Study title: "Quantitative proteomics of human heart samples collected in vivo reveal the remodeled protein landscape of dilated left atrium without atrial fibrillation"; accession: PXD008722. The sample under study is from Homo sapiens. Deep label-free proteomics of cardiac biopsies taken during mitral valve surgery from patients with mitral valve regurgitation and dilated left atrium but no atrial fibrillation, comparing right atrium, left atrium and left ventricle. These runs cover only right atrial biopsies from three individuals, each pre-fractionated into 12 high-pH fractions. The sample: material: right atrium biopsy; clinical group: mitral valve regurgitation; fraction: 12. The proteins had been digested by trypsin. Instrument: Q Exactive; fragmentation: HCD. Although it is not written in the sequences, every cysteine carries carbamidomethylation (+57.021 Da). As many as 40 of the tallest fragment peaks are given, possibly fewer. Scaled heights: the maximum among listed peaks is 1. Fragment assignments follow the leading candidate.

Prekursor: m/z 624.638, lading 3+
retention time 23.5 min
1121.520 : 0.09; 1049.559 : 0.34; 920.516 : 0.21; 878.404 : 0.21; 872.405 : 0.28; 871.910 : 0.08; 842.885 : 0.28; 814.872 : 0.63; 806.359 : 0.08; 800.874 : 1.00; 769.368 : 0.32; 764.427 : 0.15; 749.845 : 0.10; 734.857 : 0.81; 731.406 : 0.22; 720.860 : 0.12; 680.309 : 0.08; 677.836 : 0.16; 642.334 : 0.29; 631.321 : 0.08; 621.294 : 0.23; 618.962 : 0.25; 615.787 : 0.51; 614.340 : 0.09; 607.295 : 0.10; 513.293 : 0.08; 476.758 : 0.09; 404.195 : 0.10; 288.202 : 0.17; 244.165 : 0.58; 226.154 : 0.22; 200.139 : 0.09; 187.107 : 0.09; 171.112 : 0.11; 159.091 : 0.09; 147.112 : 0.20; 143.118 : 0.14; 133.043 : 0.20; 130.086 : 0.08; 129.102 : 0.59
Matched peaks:
- y1+ +K, 147.11
- y2+ +P, 244.17
- y3+ +C, 404.20
- y5+ +LN, 631.32
- y10++, 615.79
- y11++ +E, 680.31
- b2+ +VA, 171.11
- b4+ +WR, 513.29
- b5+ +E, 642.33
- b8++ +PGR, 476.76
- b10++ +CE, 621.29
- b11++ +L, 677.84
- b12++ +N, 734.86
- b13++ +C, 814.87
- y1-H2O+, 129.10
- y1-NH3+, 130.09
- y2-H2O+, 226.15
- y12-NH3++, 749.85
- y13-NH3++, 842.89
- y14-NH3++, 878.40
- b13-NH3++, 806.36
- a2+, 143.12
- a5+, 614.34
- p-NH3+++, 618.96
- C(cam) immonium, 133.04
- W immonium, 159.09
Potential peptides:
1) VAWREPGRCELNCPK (99%)
PTMs: only the fixed ones; Intensity explained: 66%; Bond coverage: 9 of 14; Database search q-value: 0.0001; Protein match: von Willebrand factor (VWF, P04275); Position in protein: 640-654; Measured neutral mass: 1870.892 Da